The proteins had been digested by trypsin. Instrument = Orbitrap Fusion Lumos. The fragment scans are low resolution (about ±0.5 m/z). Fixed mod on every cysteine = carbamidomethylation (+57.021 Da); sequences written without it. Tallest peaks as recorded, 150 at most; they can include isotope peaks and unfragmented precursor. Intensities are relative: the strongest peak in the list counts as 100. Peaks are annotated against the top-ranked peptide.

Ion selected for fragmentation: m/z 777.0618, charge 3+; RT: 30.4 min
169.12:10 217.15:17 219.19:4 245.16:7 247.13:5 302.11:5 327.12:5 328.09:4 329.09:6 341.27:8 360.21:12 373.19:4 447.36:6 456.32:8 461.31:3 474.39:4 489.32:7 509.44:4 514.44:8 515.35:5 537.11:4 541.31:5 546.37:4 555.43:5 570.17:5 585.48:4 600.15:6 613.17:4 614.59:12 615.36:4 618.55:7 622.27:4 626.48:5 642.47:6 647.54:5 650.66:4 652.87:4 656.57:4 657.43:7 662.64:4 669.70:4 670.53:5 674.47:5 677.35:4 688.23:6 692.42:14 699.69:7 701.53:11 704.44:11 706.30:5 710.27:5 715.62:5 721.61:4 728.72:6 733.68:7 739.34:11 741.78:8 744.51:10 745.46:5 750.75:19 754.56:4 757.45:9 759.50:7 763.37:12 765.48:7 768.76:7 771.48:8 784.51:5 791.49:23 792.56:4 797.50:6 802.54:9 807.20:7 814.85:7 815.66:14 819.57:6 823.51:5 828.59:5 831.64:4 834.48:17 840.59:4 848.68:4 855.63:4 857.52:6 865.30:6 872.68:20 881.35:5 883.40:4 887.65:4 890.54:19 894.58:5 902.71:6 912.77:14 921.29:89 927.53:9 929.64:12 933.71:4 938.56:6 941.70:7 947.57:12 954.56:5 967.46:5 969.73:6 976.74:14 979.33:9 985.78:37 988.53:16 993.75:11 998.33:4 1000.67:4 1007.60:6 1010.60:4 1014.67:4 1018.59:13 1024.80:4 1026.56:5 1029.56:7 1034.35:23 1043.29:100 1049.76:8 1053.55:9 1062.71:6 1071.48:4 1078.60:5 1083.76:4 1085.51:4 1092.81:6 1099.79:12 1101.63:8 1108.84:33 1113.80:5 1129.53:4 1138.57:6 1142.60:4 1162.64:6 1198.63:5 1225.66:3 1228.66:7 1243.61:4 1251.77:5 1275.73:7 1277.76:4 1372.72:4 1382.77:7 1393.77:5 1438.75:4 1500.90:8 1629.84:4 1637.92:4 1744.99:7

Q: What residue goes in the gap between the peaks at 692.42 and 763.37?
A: The difference is 70.95, which corresponds to alanine (A), residue mass 71.04.

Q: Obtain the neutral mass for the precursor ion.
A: In daltons, 2328.164, from (m/z − 1.00728) × 3.

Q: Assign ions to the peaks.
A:
* 1043.29 = y19 2+
* 921.29 = y17 2+
* 985.78 = y18 2+
* 1108.84 = y20 2+
* 872.68 = y16 2+
* 834.48 = y8
* 217.15 = a2
* 976.74 = y18-H2O 2+
* 692.42 = y6
* 1018.59 = y10
* 1099.79 = y20-H2O 2+
* 763.37 = y7
* 614.59 = y17 3+ or y12-H2O 2+
* 360.21 = b3
* 947.57 = y9
* 701.53 = y13 2+
* 739.34 = b13-H2O 2+ or y20 3+
* 341.27 = y3
* 456.32 = y4
* 771.48 = precursor-H2O 3+
* 1382.77 = b12
* 245.16 = b2
* 489.32 = b4
* 819.57 = b15 2+
* 555.43 = y5
* 1198.63 = b10
* 1637.92 = b15

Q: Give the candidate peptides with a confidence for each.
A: LMDEPDNIRNIAIAAHVDHGK
Match probability: 99%

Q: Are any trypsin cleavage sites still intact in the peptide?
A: Missed after R9; count 1.

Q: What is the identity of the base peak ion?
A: m/z 1043.29 is assigned as y19 2+, that is, the last 19 residues (DEPDNIRNIAIAAHVDHGK), charge 2+.